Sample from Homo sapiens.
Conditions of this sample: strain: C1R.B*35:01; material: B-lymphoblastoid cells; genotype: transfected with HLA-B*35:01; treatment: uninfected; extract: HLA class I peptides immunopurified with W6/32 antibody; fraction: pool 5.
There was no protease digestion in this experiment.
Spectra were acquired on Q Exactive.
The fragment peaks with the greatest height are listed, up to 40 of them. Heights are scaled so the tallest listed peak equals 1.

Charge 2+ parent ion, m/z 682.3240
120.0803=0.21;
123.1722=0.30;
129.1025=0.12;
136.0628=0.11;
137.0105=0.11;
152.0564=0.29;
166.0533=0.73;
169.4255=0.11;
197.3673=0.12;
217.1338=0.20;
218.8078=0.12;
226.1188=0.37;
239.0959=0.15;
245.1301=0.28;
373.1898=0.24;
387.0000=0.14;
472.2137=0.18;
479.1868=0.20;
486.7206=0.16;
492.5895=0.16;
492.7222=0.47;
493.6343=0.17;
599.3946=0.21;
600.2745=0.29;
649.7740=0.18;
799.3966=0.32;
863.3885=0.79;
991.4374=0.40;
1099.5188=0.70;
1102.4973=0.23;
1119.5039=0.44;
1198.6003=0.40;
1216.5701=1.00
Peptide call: FPQQPRTEDVM[Oxidation], 0.99
Mods: oxidation on M11
Error: +7.1 ppm
Intensity explained: 67%
Backbone bonds with an ion: 6 of 10
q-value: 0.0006
Protein: Erbin (ERBIN, Q96RT1)
Annotation:
m/z 120.0803: F immonium
m/z 166.0533: y1
m/z 217.1338: a2
m/z 226.1188: internal PQ
m/z 245.1301: b2
m/z 373.1898: b3
m/z 600.2745: y10-NH3^2+
m/z 799.3966: y7-CH4SO
m/z 863.3885: y7
m/z 991.4374: y8
m/z 1099.5188: b9
m/z 1102.4973: y9-NH3
m/z 1119.5039: y9
m/z 1198.6003: b10
m/z 1216.5701: y10